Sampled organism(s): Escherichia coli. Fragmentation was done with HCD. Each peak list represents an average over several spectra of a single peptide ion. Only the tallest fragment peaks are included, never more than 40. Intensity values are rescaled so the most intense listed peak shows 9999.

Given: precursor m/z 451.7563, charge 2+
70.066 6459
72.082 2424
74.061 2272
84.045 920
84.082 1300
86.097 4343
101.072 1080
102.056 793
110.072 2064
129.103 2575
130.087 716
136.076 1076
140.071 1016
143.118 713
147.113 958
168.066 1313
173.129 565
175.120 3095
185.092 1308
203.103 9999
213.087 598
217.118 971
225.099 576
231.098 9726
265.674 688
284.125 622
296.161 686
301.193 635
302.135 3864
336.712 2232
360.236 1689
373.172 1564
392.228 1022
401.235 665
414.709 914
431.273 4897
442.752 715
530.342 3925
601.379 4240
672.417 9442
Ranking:
1. TEAAVAGKR | 99%
Modifications: none; Theoretical neutral mass: 901.4981 Da; Cleavages seen: 7 of 8; From protein: DNA-directed RNA polymerase subunit beta' (rpoC, P0A8T7); Residues: 1333-1341; Taxon: Escherichia coli
What each peak is: {"a(2)": 203.10, "b(2)": 231.10, "y(7)": 672.42, "y(4)": 431.27, "y(6)": 601.38, "y(5)": 530.34, "b(3)": 302.14, "y(1)": 175.12, "V immonium": 72.08, "a(1)": 74.06, "y(7)^2": 336.71, "y(3)": 360.24, "b(4)": 373.17, "K-NH3 immonium": 84.08, "y(8)-H2O^2": 392.23, "E-H2O immonium": 84.05, "E immonium": 102.06, "prec-H2O^2": 442.75, "y(5)^2": 265.67, "y(8)^2": 401.24, "y(6)^2": 301.19, "b(3)-H2O": 284.13, "b(2)-H2O": 213.09}